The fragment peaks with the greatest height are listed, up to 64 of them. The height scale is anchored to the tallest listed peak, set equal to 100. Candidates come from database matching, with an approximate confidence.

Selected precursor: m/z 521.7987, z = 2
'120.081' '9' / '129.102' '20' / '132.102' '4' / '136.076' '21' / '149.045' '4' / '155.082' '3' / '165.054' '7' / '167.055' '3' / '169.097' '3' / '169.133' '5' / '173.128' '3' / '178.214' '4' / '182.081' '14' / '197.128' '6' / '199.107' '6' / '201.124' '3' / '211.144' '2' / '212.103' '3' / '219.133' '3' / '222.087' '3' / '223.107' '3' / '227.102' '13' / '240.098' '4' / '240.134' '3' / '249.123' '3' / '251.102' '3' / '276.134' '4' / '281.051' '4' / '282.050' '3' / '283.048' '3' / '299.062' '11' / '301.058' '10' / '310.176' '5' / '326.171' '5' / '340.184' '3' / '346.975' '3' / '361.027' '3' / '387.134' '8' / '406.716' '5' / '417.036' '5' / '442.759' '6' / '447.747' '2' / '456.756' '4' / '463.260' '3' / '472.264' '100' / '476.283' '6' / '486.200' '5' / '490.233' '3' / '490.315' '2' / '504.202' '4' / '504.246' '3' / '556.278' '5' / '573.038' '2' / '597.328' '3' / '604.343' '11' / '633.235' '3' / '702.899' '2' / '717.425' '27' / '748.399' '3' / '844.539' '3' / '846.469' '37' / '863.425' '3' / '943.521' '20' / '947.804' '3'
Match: VPEIQRTSL - 99%
Chemical formula: C45H79N13O15 | Precursor error: +0.9 ppm | Matched intensity: 52% | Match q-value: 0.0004 | Source protein: Pre-mRNA-splicing factor ATP-dependent RNA helicase DHX16 (DHX16, O60231) | Protein positions: 752-760 | Order not fixed by the main ion series: R6-T7
Explained peaks: y1 at 132.102 | a2 at 169.133 | b2 at 197.128 | PE-CO internal at 199.107 | y2-H2O at 201.124 | y2 at 219.133 | PE internal at 227.102 | b3 at 326.171 | PEI internal at 340.184 | y8-H2O^2 at 463.260 | y8^2 at 472.264 | y4 at 476.283 | y5 at 604.343 | y6 at 717.425 | y7 at 846.469 | y8 at 943.521

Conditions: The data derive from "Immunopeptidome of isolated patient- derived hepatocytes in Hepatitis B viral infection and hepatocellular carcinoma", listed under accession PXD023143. The sample material stems from Homo sapiens. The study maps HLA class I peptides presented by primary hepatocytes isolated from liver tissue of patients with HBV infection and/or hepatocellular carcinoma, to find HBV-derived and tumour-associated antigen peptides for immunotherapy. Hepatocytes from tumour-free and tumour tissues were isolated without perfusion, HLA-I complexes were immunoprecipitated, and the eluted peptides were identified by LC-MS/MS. Sample conditions: extract: HLA-I bound peptides (immunoprecipitation). The spectra come from peptides that were not subjected to protease digestion. The measurements used Orbitrap Fusion Lumos as the mass spectrometer and HCD for fragmentation.